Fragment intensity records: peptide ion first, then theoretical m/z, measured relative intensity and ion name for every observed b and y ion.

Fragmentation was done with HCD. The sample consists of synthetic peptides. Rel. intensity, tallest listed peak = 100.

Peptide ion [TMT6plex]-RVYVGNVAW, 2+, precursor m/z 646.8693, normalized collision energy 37
205.097 [32] [y1]
276.134 [16] [y2]
374.239 [2] [b4²⁺]
386.271 [5] [b1]
402.750 [7] [b5²⁺]
459.772 [100] [b6²⁺]
485.340 [1] [b2]
509.306 [38] [b7²⁺]
544.824 [22] [b8²⁺]
648.403 [3] [b3]
747.471 [3] [b4]
804.493 [10] [b5]
918.536 [91] [b6]
1017.604 [15] [b7]
1088.641 [13] [b8]

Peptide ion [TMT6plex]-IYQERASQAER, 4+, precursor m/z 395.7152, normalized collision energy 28
175.119 [9] [y1]
304.162 [3] [y2]
375.199 [10] [y3]
409.217 [7] [y7²⁺]
473.739 [21] [y8²⁺]
503.257 [3] [y4]
506.318 [15] [b2]
537.768 [100] [y9²⁺]
590.289 [1] [y5]
603.327 [3] [b8²⁺]
661.326 [2] [y6]

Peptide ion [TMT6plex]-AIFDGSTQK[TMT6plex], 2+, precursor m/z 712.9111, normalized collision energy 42
301.207 [100] [b1]
376.276 [32] [y1]
414.291 [47] [b2]
504.334 [14] [y2]
561.360 [17] [b3]
605.382 [10] [y3]
676.387 [45] [b4]
692.414 [6] [y4]
733.408 [5] [b5]
749.435 [42] [y5]
820.440 [6] [b6]
864.462 [15] [y6]
921.488 [4] [b7]
1011.531 [10] [y7]
1049.547 [2] [b8]
1124.615 [4] [y8]

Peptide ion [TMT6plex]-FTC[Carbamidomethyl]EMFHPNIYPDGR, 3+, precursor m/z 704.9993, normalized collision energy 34
175.119 [16] [y1]
232.140 [76] [y2]
377.239 [4] [b1]
444.220 [19] [y4]
466.235 [10] [y8²⁺]
478.286 [4] [b2]
534.765 [4] [y9²⁺]
591.767 [19] [b7²⁺]
607.283 [18] [y5]
608.299 [5] [y10²⁺]
638.317 [6] [b3]
697.315 [15] [b9²⁺]
720.367 [10] [y6]
753.857 [9] [b10²⁺]
767.360 [31] [b4]
834.410 [15] [y7]
835.389 [13] [b11²⁺]
868.880 [3] [y14²⁺]
898.400 [45] [b5]
931.463 [100] [y8]
941.429 [12] [b13²⁺]
1045.468 [55] [b6]
1068.522 [7] [y9]
1182.527 [13] [b7]

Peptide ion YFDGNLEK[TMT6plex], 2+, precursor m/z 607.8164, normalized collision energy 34
311.139 [15] [b2]
376.276 [87] [y1]
426.166 [7] [b3]
505.318 [100] [y2]
618.402 [51] [y3]
732.445 [24] [y4]
789.467 [42] [y5]
904.494 [75] [y6]

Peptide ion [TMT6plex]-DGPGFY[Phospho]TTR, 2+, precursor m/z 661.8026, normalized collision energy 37
175.119 [60] [y1]
276.167 [12] [y2]
345.197 [100] [b1]
377.214 [6] [y3]
402.219 [32] [b2]
461.197 [2] [y7²⁺]
499.271 [4] [b3]
556.293 [23] [b4]
620.244 [5] [y4]
703.361 [34] [b5]
767.312 [3] [y5]
824.334 [11] [y6]
921.387 [12] [y7]
946.391 [9] [b6]
978.408 [38] [y8]
1047.439 [3] [b7]
1148.486 [8] [b8]

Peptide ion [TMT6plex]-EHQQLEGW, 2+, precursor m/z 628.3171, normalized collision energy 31
205.097 [14] [y1]
262.119 [15] [y2]
359.213 [7] [b1]
376.698 [100] [b4²⁺]
391.161 [3] [y3]
433.240 [24] [b5²⁺]
496.272 [27] [b2]
497.761 [25] [b6²⁺]
526.272 [12] [b7²⁺]
624.330 [37] [b3]
752.389 [31] [b4]
865.473 [16] [b5]
994.516 [13] [b6]
1051.537 [6] [b7]

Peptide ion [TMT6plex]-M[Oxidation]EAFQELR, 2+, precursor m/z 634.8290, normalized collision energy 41
175.119 [85] [y1]
288.203 [100] [y2]
377.206 [3] [b1]
382.208 [4] [y6²⁺]
417.246 [5] [y3]
506.248 [8] [b2]
545.304 [6] [y4]
577.285 [12] [b3]
692.373 [9] [y5]
724.354 [7] [b4]
763.410 [35] [y6]
852.412 [3] [b5]
892.452 [26] [y7]
981.455 [2] [b6]

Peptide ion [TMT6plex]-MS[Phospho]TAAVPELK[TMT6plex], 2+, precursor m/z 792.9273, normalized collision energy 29
361.211 [19] [b1]
376.276 [24] [y1]
489.360 [18] [y2]
528.209 [6] [b2]
618.402 [2] [y3]
629.257 [2] [b3]
700.294 [8] [b4]
715.455 [100] [y4]
771.331 [16] [b5]
814.524 [18] [y5]
870.399 [33] [b6]
885.561 [14] [y6]
956.598 [8] [y7]
1057.646 [15] [y8]
1096.495 [3] [b8]
1209.579 [2] [b9]
1224.644 [2] [y9]